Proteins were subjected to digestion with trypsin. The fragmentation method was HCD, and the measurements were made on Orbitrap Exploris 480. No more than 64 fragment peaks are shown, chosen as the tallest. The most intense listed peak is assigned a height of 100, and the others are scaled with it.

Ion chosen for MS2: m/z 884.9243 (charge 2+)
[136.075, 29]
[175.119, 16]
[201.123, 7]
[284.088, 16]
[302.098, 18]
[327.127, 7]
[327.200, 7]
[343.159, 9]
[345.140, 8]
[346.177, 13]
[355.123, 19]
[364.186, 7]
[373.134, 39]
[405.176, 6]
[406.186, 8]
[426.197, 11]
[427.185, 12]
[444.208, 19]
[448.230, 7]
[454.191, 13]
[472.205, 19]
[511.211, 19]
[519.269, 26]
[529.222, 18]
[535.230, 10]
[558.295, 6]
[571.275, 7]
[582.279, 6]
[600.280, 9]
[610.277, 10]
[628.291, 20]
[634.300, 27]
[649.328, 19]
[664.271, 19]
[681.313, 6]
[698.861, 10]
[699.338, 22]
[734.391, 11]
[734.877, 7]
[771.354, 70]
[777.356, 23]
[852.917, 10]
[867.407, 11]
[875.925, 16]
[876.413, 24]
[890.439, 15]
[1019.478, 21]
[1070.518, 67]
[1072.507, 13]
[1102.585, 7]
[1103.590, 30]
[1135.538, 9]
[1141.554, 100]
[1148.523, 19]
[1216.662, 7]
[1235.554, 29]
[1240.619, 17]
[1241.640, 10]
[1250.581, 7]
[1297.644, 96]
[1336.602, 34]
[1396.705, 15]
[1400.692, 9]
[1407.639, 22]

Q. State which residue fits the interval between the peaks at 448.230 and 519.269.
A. A difference of 71.039 is observed; it matches alanine (A), residue mass 71.037.

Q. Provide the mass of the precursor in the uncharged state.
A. The neutral mass is 1767.834 Da, from (m/z − 1.00728) × 2.

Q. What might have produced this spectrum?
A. EGDAVGVAWLHDAC[+57.0215]LR
Assignment confidence: 0.99

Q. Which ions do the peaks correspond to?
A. {"y9": 1141.554, "y11": 1297.644, "y6": 771.354, "y8": 1070.518, "b4": 373.134, "y5": 634.300, "y4": 519.269, "p-NH3++": 876.413, "b8": 699.338, "b7": 628.291, "a5": 444.208, "b4-H2O": 355.123, "y11++": 649.328, "b5": 472.205, "b6-H2O": 511.211, "b6": 529.222, "b3": 302.098, "y10": 1240.619, "y1": 175.119, "p-H2O++": 875.925, "b3-H2O": 284.088, "y12": 1396.705, "b5-H2O": 454.191, "b9-H2O": 867.407, "y13++": 734.391, "y12++": 698.861, "b7-H2O": 610.277, "b11": 1135.538, "int GDAV": 343.159, "a4": 345.140, "y3": 448.230, "y9++": 571.275, "int AVGV": 327.200, "b12": 1250.581, "b8-H2O": 681.313}
Apparently also in the isolation window: ISYATSEELLEEAC[+57.0215]R/2 at m/z 885.91, with b2 201.123, b3 364.186, y3 406.186, y4 535.230, y5 664.271, y6 777.356, y7 890.439, y8 1019.478, y9 1148.523, y10 1235.554, y11 1336.602, y12 1407.639